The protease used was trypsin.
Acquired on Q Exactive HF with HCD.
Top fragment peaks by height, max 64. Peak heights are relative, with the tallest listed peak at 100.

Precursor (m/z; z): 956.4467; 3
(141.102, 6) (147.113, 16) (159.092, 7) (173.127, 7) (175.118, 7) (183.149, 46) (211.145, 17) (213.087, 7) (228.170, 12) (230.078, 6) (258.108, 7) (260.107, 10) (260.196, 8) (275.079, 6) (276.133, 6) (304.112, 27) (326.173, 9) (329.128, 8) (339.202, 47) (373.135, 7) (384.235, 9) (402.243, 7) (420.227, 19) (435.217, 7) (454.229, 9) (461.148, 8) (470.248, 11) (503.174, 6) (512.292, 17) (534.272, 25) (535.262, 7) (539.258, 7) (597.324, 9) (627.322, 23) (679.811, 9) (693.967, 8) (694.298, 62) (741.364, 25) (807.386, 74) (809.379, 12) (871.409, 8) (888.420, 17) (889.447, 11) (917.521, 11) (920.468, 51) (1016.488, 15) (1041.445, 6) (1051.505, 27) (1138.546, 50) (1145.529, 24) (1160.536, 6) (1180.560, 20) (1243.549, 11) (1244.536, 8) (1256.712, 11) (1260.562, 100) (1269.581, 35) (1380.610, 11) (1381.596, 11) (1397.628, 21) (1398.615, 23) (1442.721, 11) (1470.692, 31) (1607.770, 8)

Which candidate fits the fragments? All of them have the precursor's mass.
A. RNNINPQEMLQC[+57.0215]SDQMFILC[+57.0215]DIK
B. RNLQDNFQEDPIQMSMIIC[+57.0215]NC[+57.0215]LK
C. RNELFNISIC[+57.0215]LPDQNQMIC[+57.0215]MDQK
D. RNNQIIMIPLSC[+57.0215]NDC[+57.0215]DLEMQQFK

Answer: B (RNLQDNFQEDPIQMSMIIC[+57.0215]NC[+57.0215]LK).

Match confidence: 99%
Assigned peaks: 147.11: y1, 260.20: y2, 420.23: y3, 534.27: y4, 694.30: y5, 807.39: y6, 920.47: y7, 1051.51: y8, 1138.55: y9, 1269.58: y10, 1397.63: y11, 1607.77: y13, 384.24: b3, 512.29: b4, 627.32: b5, 741.36: b6, 888.42: b7, 1016.49: b8, 1145.53: b9, 1260.56: b10, 1470.69: b12, 1380.61: y11-NH3, 871.41: b7-NH3, 1243.55: b10-NH3, 183.15: int. PI-CO, 211.15: int. PI, 213.09: int. DP, 230.08: int. DN, 258.11: int. QE, 260.11: int. QM, 275.08: int. C[+57.0215]N, 276.13: int. FQ, 326.17: int. DPI, 339.20: int. PIQ, 373.14: int. QED, 454.23: int. DPIQ